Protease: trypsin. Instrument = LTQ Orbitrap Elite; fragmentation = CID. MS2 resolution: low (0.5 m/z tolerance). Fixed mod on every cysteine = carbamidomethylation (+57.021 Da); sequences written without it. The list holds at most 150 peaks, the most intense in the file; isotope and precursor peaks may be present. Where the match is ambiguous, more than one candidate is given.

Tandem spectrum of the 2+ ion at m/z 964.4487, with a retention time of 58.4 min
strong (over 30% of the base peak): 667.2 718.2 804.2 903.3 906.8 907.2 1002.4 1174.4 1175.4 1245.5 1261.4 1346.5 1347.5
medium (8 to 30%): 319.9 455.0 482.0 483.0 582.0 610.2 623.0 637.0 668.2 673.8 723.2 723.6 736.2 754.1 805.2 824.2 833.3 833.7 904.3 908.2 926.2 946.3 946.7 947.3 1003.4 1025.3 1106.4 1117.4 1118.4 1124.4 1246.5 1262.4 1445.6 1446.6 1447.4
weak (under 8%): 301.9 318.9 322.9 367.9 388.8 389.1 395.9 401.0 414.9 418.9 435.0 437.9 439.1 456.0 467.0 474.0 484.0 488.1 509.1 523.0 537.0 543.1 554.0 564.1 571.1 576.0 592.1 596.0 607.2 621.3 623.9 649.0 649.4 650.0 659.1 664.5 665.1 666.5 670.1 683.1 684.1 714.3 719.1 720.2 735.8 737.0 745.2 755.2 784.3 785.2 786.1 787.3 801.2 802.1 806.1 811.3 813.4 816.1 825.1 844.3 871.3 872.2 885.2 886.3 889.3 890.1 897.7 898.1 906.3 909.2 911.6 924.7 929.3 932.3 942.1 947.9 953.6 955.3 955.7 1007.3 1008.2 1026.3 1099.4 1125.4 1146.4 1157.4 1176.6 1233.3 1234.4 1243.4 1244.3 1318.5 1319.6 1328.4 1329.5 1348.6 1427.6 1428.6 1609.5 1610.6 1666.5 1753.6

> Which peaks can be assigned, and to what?
482.0: y4+ | 610.2: y5+ | 667.2: y6+ | 804.2: y7+ | 903.3: y8+ | 1002.4: y9+ | 1117.4: y10+ | 1174.4: y11+ | 1245.5: y12+ | 623.0: y12++ | 1346.5: y13+ | 673.8: y13++ | 1445.6: y14+ | 723.2: y14++ | 833.3: y16++ | 906.8: y17++ | 319.9: b3+ | 483.0: b4+ | 582.0: b5+ | 683.1: b6+ | 754.1: b7+ | 811.3: b8+ | 926.2: b9+ | 1025.3: b10+ | 1124.4: b11+ | 1261.4: b12+ | 1318.5: b13+ | 1446.6: b14+ | 1609.5: b15+ | 1666.5: b16+ | 1753.6: b17+ | 592.1: y5-H2O+ | 1099.4: y10-H2O+ | 1157.4: y11-NH3+ | 1329.5: y13-NH3+ | 1427.6: y14-H2O+ | 564.1: b5-H2O+ | 736.2: b7-H2O+ | 1007.3: b10-H2O+ | 1106.4: b11-H2O+ | 1243.4: b12-H2O+ | 455.0: a4+ | 484.0: b4+ isotope | 668.2: y6+ isotope | 737.0: b7-H2O+ isotope | 755.2: b7+ isotope | 805.2: y7+ isotope | 904.3: y8+ isotope | 1003.4: y9+ isotope | 1008.2: b10-H2O+ isotope | 1026.3: b10+ isotope | 1118.4: y10+ isotope | 1125.4: b11+ isotope | 1175.4: y11+ isotope | 1244.3: b12-H2O+ isotope | 1246.5: y12+ isotope | 1262.4: b12+ isotope | 1319.6: b13+ isotope | 1347.5: y13+ isotope | 1447.4: b14+ isotope | 1610.6: b15+ isotope

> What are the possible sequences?
  DFGYVTAGDVVHGQYGSR: 99%

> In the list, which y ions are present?
y4, y5, y6, y7, y8, y9, y10, y11, y12, y13, y14, y16 and y17.

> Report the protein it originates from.
Sodium:solute symporter (A4A59_09645, A0A154IPK3, Rhizobium leguminosarum), residues 109 to 126; it is shared, with other genes numbering 6.

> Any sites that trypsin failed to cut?
Missed cleavages: none.